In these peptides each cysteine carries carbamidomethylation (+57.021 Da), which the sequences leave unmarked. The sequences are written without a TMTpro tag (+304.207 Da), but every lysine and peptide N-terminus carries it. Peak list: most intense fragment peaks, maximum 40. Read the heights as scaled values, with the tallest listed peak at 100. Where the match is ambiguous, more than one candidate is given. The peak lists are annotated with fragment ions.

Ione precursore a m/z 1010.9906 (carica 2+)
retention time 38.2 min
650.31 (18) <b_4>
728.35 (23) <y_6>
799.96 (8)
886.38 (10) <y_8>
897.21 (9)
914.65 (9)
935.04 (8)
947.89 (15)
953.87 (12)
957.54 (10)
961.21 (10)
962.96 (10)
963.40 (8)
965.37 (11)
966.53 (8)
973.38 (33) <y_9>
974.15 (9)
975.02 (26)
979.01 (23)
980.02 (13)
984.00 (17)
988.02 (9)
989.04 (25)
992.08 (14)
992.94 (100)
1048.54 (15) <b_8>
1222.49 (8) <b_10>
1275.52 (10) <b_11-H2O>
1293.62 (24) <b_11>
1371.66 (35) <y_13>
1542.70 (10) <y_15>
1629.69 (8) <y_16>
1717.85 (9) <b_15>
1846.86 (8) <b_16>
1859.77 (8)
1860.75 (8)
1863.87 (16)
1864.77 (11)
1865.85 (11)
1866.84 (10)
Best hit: SSGNPTAESSAPTPEER
Probability correct: 99%
Next best: none
Mass error: -0.2 ppm
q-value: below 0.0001
Source protein: serine-type D-Ala-D-Ala carboxypeptidase (KY5_3489c, A0A291QAI1)
Position in protein: 14-30
Species: Streptomyces formicae
Observed mass: 2019.967 Da
Residues the ladder does not order: G3-N4, P5-E8, P12-E15

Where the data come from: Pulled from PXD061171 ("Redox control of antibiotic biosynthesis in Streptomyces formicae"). Sample organism: Streptomyces formicae. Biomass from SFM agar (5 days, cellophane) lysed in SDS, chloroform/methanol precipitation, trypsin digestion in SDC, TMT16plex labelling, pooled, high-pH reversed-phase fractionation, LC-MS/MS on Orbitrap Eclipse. Experimental condition: material: whole-cell biomass; medium: SFM agar; time: 5 days growth. Cleavage enzyme: trypsin. Fragmentation by CID; spectra measured on Orbitrap Eclipse. Expect fragment mass errors of up to 0.5 m/z.